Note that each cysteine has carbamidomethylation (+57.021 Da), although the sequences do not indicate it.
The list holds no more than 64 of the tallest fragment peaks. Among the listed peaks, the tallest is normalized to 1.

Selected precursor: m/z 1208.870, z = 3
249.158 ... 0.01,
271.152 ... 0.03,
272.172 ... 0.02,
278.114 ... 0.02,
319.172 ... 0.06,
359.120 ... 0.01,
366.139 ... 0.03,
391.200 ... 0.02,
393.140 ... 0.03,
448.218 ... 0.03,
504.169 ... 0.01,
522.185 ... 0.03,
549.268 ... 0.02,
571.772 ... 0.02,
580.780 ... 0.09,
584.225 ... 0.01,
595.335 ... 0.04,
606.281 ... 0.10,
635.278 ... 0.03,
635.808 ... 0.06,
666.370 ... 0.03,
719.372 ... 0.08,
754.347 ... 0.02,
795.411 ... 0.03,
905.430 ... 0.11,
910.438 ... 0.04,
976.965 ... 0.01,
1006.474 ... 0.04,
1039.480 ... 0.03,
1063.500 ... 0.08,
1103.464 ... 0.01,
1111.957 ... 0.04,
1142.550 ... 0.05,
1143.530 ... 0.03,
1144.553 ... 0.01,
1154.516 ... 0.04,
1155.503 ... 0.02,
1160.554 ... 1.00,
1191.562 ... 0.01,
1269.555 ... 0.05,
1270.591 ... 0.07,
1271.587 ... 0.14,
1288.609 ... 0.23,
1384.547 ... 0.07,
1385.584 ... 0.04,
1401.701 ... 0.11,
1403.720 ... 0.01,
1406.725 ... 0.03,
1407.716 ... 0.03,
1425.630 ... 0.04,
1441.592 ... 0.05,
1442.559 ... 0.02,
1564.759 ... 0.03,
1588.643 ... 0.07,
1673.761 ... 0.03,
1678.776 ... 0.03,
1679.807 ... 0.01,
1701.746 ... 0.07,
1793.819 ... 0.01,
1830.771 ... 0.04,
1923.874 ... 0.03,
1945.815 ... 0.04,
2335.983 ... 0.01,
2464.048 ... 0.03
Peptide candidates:
1. GGRPQVAEDEDDDGFIEDNYIQPGTGELGTEGSR with an M+1 precursor - probable
Modified residues: none; Intensity explained: 89%; Observed mass: 3623.588 Da (M+1 peak); Stretches of unproven order: G1-R3, P4-V6, G26-E27, G32-R34
Marked peaks: 1160.554 -> y12, 1288.609 -> y13, 1271.587 -> y13-17, 1401.701 -> y14, 905.430 -> y9, 606.281 -> y6, 580.780 -> y12(2+), 1063.500 -> y11, 719.372 -> y7, 1588.643 -> b15, 1384.547 -> b13, 1270.591 -> y13-18, 1701.746 -> b16, 635.808 -> y13-18(2+), 319.172 -> y3, 1269.555 -> b12, 1142.550 -> y12-18, 1441.592 -> b14, 910.438 -> b9, 595.335 -> b6, 1006.474 -> y10, 1111.957 -> b20(2+), 1830.771 -> b17, 1945.815 -> b18, 1154.516 -> b11, 448.218 -> y4, 635.278 -> b12(2+), 1143.530 -> y12-17, 1564.759 -> y15, 522.185 -> int. EDNY, 795.411 -> b8, 1678.776 -> y16, 2464.048 -> b22, 666.370 -> b7, 1039.480 -> b10, 271.152 -> b3, 393.140 -> int. DNY, 549.268 -> y5, 391.200 -> int. NYI, 571.772 -> y12-18(2+), 278.114 -> int. NY, 2335.983 -> b21, 1103.464 -> b20-17(2+), 1793.819 -> y17, 359.120 -> int. EDN

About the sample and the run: This one is from Homo sapiens. Sample conditions: strain: OVISE; material: cultured cells; genotype: ARID1A mutant with tet-inducible wild-type ARID1A; treatment: doxycycline (ARID1A induction); dose: 1 µg/ml; time: 96 h; medium: RPMI 1640 with 10% fetal calf serum. The protein sample was treated with trypsin for digestion. Peptides were fragmented with HCD.